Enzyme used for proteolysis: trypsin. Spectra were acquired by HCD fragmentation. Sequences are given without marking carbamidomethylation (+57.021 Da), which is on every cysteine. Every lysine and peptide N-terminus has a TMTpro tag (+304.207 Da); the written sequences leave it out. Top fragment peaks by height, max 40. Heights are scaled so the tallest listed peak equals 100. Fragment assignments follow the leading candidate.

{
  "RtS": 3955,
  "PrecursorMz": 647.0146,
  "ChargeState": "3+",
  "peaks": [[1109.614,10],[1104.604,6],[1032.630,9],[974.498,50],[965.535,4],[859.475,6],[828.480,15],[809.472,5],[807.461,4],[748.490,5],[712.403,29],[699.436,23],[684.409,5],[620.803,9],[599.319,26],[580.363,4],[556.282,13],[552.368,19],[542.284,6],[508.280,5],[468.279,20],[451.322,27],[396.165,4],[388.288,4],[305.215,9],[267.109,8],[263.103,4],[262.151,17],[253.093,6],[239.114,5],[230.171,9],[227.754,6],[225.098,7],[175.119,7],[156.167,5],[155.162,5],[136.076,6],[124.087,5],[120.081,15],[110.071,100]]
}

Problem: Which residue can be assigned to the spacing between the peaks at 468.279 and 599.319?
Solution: For a gap of 131.040, the match is methionine (M), with residue mass 131.040.

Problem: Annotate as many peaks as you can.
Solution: y1 +K = 451.322 | y2 +T = 552.368 | y3 +F = 699.436 | y4 +E = 828.480 | y5 +H = 965.535 | b1 +Y = 468.279 | b2 +M = 599.319 | b3 +I = 712.403 | b4 +F = 859.475 | b5 +D = 974.498 | b6(2+) +H = 556.282 | b7(2+) +E = 620.803 | a3 = 684.409 | int(DH-28) = 225.098 | int(HE-28) = 239.114 | int(DH) = 253.093 | int(FD) = 263.103 | int(HE) = 267.109 | imm. H = 110.071 | imm. F = 120.081 | imm. Y = 136.076 | whole tag = 305.215

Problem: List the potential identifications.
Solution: YMIFDHEFTK (confident, 99%)

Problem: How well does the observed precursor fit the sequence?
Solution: Theory gives m/z 647.0142; the error is then +0.7 ppm.

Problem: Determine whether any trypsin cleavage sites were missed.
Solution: Count: 0.

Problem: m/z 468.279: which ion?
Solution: The ion observed at m/z 468.279 is b1. It represents the first residue (Y), charge 1+.